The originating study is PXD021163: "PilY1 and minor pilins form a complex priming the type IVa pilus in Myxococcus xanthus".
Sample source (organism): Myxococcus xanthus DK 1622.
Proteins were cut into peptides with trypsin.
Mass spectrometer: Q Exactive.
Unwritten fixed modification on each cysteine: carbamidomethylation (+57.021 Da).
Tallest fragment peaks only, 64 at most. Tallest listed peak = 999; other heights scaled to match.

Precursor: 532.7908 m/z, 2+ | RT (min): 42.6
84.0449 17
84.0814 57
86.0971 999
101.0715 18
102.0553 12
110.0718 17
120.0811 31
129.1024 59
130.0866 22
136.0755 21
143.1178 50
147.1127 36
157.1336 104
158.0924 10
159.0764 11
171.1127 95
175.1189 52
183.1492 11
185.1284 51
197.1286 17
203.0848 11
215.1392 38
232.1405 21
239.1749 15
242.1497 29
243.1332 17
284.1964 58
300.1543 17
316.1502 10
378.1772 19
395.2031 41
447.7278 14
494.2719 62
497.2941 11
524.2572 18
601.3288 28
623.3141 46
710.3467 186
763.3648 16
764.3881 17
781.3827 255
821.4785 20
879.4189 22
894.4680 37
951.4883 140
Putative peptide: IGIASEVYGR
Probability: 99%
Not ruled out: none close
Mods: none
Calculated monoisotopic mass: 1063.5662 Da
Error: +0.8 ppm
Share of listed intensity explained: 82%
Bond coverage: 9 of 9
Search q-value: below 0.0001
From protein: Transcriptional regulator (MXAN_6103, Q1CZD5)
Residues: 31-40
Organism: Myxococcus xanthus
Measured neutral mass: 1063.567 Da
Order not fixed by the main ion series: none
Labelled peaks:
84.0449 17 immonium E-H2O
84.0814 57 unassigned
86.0971 999 immonium L/I
101.0715 18 unassigned
102.0553 12 immonium E
110.0718 17 unassigned
120.0811 31 unassigned
129.1024 59 unassigned
130.0866 22 unassigned
136.0755 21 immonium Y
143.1178 50 a2
147.1127 36 unassigned
157.1336 104 internal IA-CO
158.0924 10 y1-NH3
159.0764 11 internal AS
171.1127 95 b2
175.1189 52 y1
183.1492 11 unassigned
185.1284 51 internal IA
197.1286 17 unassigned
203.0848 11 unassigned
215.1392 38 unassigned
232.1405 21 y2
239.1749 15 unassigned
242.1497 29 internal GIA
243.1332 17 unassigned
284.1964 58 b3
300.1543 17 unassigned
316.1502 10 internal SEV
378.1772 19 y3-NH3
395.2031 41 y3
447.7278 14 unassigned
494.2719 62 y4
497.2941 11 unassigned
524.2572 18 unassigned
601.3288 28 unassigned
623.3141 46 y5
710.3467 186 y6
763.3648 16 unassigned
764.3881 17 unassigned
781.3827 255 y7
821.4785 20 unassigned
879.4189 22 unassigned
894.4680 37 y8
951.4883 140 y9